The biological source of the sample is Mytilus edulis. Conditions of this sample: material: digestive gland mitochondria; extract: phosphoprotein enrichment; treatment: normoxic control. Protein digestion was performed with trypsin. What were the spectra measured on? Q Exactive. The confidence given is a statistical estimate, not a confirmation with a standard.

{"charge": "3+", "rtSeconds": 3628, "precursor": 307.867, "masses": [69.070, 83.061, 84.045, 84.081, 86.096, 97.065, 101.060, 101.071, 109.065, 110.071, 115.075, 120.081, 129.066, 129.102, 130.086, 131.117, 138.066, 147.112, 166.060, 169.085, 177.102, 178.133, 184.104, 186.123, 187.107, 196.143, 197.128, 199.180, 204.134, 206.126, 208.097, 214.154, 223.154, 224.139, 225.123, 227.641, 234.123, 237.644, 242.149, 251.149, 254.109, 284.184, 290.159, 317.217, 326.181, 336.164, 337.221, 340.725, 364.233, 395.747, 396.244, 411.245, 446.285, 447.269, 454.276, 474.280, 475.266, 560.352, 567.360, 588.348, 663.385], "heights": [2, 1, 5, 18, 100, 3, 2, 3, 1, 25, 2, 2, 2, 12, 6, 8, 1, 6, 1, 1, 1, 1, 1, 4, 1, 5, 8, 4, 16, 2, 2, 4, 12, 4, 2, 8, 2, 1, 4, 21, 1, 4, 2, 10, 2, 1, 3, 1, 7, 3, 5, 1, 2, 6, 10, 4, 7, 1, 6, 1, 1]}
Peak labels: 147.11: y1; 204.13: y2; 317.22: y3; 454.28: y4; 227.64: y4^2; 567.36: y5; 284.18: y5^2; 340.73: y6^2; 242.15: b2; 129.10: y1-H2O; 130.09: y1-NH3; 186.12: y2-H2O; 187.11: y2-NH3; 396.24: y7-NH3^2; 224.14: b2-H2O; 225.12: b2-NH3; 337.22: b3-H2O; 588.35: b5-NH3; 214.15: a2; 223.15: int LH-CO; 251.15: int LH; 364.23: int LLH; 84.05: immonium Q-NH3; 84.08: immonium K-NH3; 86.10: immonium L/I; 101.07: immonium Q; 110.07: immonium H
Best match: LQLLHIGK
Reliability: 98%
Could also be: none
Formula: C43H76N12O10
Calculated mass: 920.5807 Da
Taxon: Mytilus edulis
Observed mass: 920.579 Da
Residues whose order the peaks leave open: L1-Q2